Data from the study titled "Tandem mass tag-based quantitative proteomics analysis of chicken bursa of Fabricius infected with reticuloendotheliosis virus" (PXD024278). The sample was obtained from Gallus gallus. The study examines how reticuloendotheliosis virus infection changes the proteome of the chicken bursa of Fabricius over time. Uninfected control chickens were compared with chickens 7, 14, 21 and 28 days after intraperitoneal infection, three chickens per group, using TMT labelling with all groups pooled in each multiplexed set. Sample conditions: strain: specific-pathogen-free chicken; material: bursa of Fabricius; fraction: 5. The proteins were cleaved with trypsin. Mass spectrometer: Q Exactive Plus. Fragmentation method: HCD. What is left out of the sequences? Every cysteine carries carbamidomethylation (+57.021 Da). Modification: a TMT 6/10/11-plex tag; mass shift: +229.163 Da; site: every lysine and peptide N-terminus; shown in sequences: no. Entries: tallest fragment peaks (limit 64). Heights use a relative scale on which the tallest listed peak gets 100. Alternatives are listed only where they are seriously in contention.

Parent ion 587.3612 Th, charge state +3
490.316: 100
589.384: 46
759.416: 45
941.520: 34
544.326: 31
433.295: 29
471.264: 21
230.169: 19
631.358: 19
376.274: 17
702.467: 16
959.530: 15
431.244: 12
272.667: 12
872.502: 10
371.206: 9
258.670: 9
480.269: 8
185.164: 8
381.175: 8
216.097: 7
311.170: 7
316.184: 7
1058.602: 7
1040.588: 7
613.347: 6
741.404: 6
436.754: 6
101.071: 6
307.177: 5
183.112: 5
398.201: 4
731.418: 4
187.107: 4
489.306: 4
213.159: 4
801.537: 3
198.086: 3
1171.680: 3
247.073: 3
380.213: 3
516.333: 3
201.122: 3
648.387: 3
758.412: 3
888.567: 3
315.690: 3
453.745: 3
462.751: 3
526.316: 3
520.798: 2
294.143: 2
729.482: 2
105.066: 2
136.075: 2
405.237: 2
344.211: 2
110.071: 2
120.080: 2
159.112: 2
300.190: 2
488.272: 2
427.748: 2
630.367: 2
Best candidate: NSISQISVLVGGK (very strong)
Formula: C72[13C]8H140N18[15N]2O23
Measured neutral mass: 1759.062 Da
Explained peaks: y3 at 490.316 | y4 at 589.384 | b5 at 759.416 | b7-18 at 941.520 | b3 at 544.326 | y2 at 433.295 | whole tag at 230.169 | b4 at 631.358 | y1 at 376.274 | y5 at 702.467 | b7 at 959.530 | b2 at 431.244 | b6 at 872.502 | internal VL-28 at 185.164 | internal SQ at 216.097 | b8 at 1058.602 | b8-18 at 1040.588 | b4-18 at 613.347 | b5-18 at 741.404 | Q immonium at 101.071 | internal SI-18 at 183.112 | a5 at 731.418 | internal SV at 187.107 | internal VL at 213.159 | y6 at 801.537 | internal SQ-18 at 198.086 | b9 at 1171.680 | a3 at 516.333 | internal SI at 201.122 | y7 at 888.567 | b3-18 at 526.316 | b1 at 344.211 | internal SV-28 at 159.112 | internal ISV at 300.190